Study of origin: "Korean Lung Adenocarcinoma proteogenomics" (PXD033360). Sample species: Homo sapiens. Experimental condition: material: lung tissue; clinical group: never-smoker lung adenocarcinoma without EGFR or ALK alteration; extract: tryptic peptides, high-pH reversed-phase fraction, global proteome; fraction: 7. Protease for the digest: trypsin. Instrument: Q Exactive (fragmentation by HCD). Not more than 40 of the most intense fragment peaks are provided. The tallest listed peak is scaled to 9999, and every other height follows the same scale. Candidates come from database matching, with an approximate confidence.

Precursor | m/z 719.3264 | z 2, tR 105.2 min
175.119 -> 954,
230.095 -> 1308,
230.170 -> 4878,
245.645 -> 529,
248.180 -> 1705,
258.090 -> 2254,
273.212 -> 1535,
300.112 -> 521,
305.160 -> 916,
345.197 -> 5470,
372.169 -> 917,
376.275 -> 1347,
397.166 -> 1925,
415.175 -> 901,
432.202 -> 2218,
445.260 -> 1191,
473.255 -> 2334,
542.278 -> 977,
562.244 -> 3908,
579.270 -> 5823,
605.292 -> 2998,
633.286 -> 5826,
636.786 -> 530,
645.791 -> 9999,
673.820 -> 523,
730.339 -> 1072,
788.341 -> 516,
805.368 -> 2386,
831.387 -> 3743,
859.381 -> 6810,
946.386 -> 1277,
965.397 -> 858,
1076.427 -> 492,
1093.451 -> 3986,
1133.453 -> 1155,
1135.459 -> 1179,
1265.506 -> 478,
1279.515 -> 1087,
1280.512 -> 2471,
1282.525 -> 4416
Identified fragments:
- y4, 579.27
- y6, 805.37
- y7, 965.40
- y8, 1093.45
- b1, 345.20
- b2, 473.26
- b3, 633.29
- b4, 730.34
- b5, 859.38
- b8(2+), 636.79
- y2-NH3, 305.16
- y4-NH3, 562.24
- y6-NH3, 788.34
- y8-NH3, 1076.43
- a2, 445.26
- a3, 605.29
- a5, 831.39
- int(C[Carbamidomethyl]P-CO), 230.10
- int(C[Carbamidomethyl]P), 258.09
- whole tag, 230.17
Putative peptide: [TMT6plex]-DQC[Carbamidomethyl]PEPC[Carbamidomethyl]RF, probability 99%
Mods: a TMT 6/10/11-plex tag on the N-terminus, carbamidomethylation on C3 and carbamidomethylation on C7
Intensity explained: 61%
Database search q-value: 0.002
Protein's organism: Homo sapiens
Neutral mass: 1436.638 Da
Cleavage: one end was not made by the enzyme
Residues whose order the peaks leave open: P6-R8